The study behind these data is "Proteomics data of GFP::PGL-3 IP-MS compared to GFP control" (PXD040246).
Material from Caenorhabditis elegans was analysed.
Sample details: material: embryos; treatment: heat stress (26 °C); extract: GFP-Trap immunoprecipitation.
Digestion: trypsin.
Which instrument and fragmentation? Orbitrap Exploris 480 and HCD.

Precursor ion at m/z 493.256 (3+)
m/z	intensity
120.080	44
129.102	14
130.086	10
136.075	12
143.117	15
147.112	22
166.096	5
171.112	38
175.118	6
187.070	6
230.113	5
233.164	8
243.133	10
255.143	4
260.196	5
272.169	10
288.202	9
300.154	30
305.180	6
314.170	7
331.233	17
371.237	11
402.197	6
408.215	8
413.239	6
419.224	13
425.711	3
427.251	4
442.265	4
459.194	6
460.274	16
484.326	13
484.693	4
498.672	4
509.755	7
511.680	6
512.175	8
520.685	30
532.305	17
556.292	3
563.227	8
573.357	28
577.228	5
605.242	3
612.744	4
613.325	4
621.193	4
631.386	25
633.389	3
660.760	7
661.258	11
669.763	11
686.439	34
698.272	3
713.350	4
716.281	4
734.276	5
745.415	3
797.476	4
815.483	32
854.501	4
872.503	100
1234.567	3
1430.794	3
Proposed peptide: ISSSDDEIFLVPR (high, 99%)
Formula: C65H104N16O23; Explained intensity: 16%; Cleavages seen: 7 of 12; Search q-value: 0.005; Protein's organism: Caenorhabditis elegans
Peak assignments:
120.080,imm F
631.386,y5
484.326,y4
371.237,y3
272.169,y2
175.118,y1
734.276,b7
255.143,y2-NH3
605.242,b6